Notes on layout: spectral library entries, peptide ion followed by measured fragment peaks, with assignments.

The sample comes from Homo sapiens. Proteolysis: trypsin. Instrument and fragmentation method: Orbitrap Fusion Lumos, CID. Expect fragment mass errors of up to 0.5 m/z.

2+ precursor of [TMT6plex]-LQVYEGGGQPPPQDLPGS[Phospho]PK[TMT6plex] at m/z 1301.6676
471.23	5	b2
473.26	22	y2
474.23	6	y2+i
542.20	6	y3-98
570.25	4	b3
599.34	6	y4-98
696.31	18	y5-98
697.35	8	y4
733.45	5	b4
791.70	4	?
794.37	10	y5
795.28	5	y5+i
809.47	18	y6-98
810.42	9	y6-98+i
860.30	12	?
862.31	14	b5
863.45	8	b5+i
907.49	11	y6
908.44	7	y6+i
974.44	4	?
976.25	4	?
1033.35	9	b8
1034.45	4	b8+i
1050.38	4	?
1051.57	4	?
1133.64	11	a9
1144.29	4	?
1149.40	4	?
1150.63	8	y8
1161.52	100	b9
1162.61	90	b9+i
1163.88	4	?
1175.88	6	?
1221.08	4	?
1225.40	4	?
1235.38	7	?
1259.40	4	?
1262.33	14	?
1269.03	6	?
1269.75	8	?
1284.81	4	?
1326.76	4	y10-18
1343.62	36	y11-98
1344.83	63	y10
1424.67	4	?
1441.70	25	y11
1442.71	39	?
1443.65	8	?
1463.38	5	?
1517.18	7	?
1645.80	3	?
1646.85	5	?
1665.51	3	?
1668.25	12	?
1695.87	17	b14
1696.87	38	?
1697.84	6	?
1698.83	5	?
1703.37	3	?
1740.70	5	y15
1742.26	4	?
1808.87	22	b15
1809.97	40	?
1935.74	4	?
How sure: firm

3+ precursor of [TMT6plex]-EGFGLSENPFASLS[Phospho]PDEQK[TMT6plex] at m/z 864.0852
376.24	34	y1
423.45	39	y5^2
457.84	21	y6-98^2
504.31	21	y2
505.21	13	?
506.74	11	y6^2
514.53	18	?
532.51	13	?
557.95	22	y8-98^2
563.37	27	y7^2 or b3
581.01	26	b9^2
593.32	10	y9-98^2
606.90	51	y8^2
633.34	21	y3
642.63	16	y9^2
645.66	13	?
654.49	49	b10^2
674.82	16	?
681.06	12	?
690.05	85	b11^2
715.17	15	b5-18 or y11-98^2
715.99	33	y10^2
724.62	78	?
733.41	62	b12^2 or b5
734.34	16	?
748.34	15	y4
755.58	13	?
764.56	57	y11^2
772.70	11	?
781.04	76	b13-18^2
782.09	13	?
815.70	20	?
819.99	32	?
821.57	17	y12^2
837.43	11	?
839.46	11	?
840.07	11	?
845.30	63	y5
846.35	27	y5+i
852.34	24	?
929.89	12	?
949.30	23	b7
950.45	15	b7+i
994.21	22	y6-18
995.59	25	?
1012.30	100	y6
1013.38	45	y6+i
1014.67	11	y16^2
1027.44	15	y7-98
1058.46	13	?
1063.36	65	b8
1064.57	55	?
1108.05	11	?
1114.67	22	?
1185.39	14	?
1212.59	19	y8
1213.65	10	y8+i
1307.60	13	b10
1308.66	10	b10+i
1378.63	34	b11
1379.68	33	b11+i
1447.67	14	b12-18
1466.67	11	?
1648.78	12	?
How sure: firm

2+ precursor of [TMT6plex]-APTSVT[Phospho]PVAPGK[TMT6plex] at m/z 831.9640
273.31	2	a1
301.26	8	b1
376.33	6	y1
499.27	3	b3
530.37	51	y3
586.39	6	b4
601.40	17	y4
632.90	13	y11-98^2
655.18	3	?
657.13	3	?
667.33	2	b5-18
682.23	12	y11^2
685.33	9	b5
700.33	3	y5
717.70	2	?
727.40	3	?
732.09	8	?
733.86	3	?
735.21	5	?
750.41	5	?
751.83	6	?
752.86	3	?
760.88	11	?
765.06	5	?
766.49	5	?
767.39	3	?
768.44	100	b6-98
773.88	28	?
791.93	29	?
792.79	4	?
793.44	5	?
796.17	3	?
797.43	90	y6
799.06	34	?
800.71	3	?
802.92	6	?
805.18	3	?
807.37	18	?
808.44	4	?
809.88	3	?
810.75	3	?
812.16	6	?
813.85	10	?
815.59	3	?
819.94	4	?
822.88	91	p-18^2
880.46	6	y7-98
912.37	2	?
936.47	2	?
960.45	4	y7-18
964.40	5	?
979.48	3	?
1008.42	4	?
1035.58	15	b9-98
1062.50	7	b8
1066.48	2	?
1133.60	18	b9
1151.84	2	?
1264.82	13	y11-98
1275.74	2	?
1335.77	2	?
1362.66	5	y11
1406.85	5	?
1407.89	4	?
How sure: firm

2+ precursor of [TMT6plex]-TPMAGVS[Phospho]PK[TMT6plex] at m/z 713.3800
230.15	10	?
287.17	5	?
303.27	8	a1
331.31	30	b1
343.79	5	?
376.34	9	y1
385.24	2	?
458.35	2	?
472.37	3	?
473.27	100	y2
477.07	2	?
499.28	16	y8-98^2
542.14	7	?
559.39	10	b3
587.72	2	?
602.28	3	?
622.19	3	?
630.34	11	b4
632.44	2	?
633.44	3	?
639.60	2	?
640.36	3	y3
641.34	6	y4-98
642.33	15	?
647.83	3	?
650.21	4	?
655.32	50	?
673.29	22	?
674.61	7	?
680.54	67	?
681.75	3	?
684.26	2	?
685.18	2	?
686.56	11	?
687.45	4	?
688.59	45	?
690.08	2	?
691.40	6	?
693.08	3	?
695.18	5	?
698.49	12	y5-98
699.52	2	y5-98+i
701.11	2	?
704.33	42	p-18^2
705.12	2	?
769.44	14	y6-98
786.34	8	b6
832.67	2	?
837.53	6	?
854.46	3	?
855.43	95	b7-98
867.50	2	y6
952.52	2	b8-98
953.54	3	b7
997.49	62	y8-98
998.55	3	?
1095.41	11	y8
1098.57	4	?
1134.57	2	?
1152.62	2	?
1169.67	8	?
1170.62	7	?
1172.32	3	?
1173.48	4	?
How sure: firm